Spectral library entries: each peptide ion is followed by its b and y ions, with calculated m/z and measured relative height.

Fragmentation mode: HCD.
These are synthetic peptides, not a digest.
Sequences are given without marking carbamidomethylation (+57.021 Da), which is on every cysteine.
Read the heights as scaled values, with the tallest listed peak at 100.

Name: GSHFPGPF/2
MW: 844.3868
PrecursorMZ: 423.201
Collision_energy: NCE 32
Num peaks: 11
166.086 3 y1
263.139 73 y2
263.624 4 b5²⁺
282.120 69 b3
292.135 4 b6²⁺
320.160 5 y3
340.661 12 b7²⁺
417.213 4 y4
429.188 62 b4
526.241 17 b5
583.262 100 b6

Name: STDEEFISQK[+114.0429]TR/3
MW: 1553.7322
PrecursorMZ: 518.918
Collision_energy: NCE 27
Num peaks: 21
175.119 9 y1
189.087 24 b2
276.167 12 y2
304.114 1 b3
323.685 2 y4²⁺
367.201 19 y5²⁺
423.743 6 y6²⁺
433.157 3 b4
497.277 9 y7²⁺
518.305 63 y3
561.799 5 y8²⁺
562.199 8 b5
626.320 6 y9²⁺
646.363 28 y4
683.833 23 y10²⁺
709.268 12 b6
733.395 100 y5
822.352 2 b7
846.479 22 y6
993.548 13 y7
1122.590 4 y8

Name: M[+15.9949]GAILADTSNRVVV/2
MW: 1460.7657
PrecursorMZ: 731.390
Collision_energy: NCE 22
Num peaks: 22
205.064 17 b2
217.155 9 y2
276.101 34 b3
316.223 2 y3
389.185 38 b4
472.324 2 y4
502.269 28 b5
573.307 13 b6
573.782 20 b11²⁺
586.367 4 y5
623.316 86 b12²⁺
672.851 100 b13²⁺
688.333 6 b7
774.447 9 y7
789.381 3 b8
889.474 20 y8
960.511 37 y9
1073.595 33 y10
1146.557 2 b11
1186.679 15 y11
1245.626 5 b12
1257.716 1 y12

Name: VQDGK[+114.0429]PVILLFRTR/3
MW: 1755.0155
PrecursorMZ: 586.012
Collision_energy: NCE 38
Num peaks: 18
175.119 10 y1
228.134 11 b2
276.167 3 y2
343.161 2 b3
403.256 3 y6²⁺
432.268 1 y3
459.798 5 y7²⁺
557.858 100 y9²⁺
579.336 4 y4
678.927 8 y10²⁺
692.420 6 y5
707.438 55 y11²⁺
764.952 44 y12²⁺
805.504 7 y6
828.981 7 y13²⁺
918.588 5 y7
1017.657 3 y8
1114.709 15 y9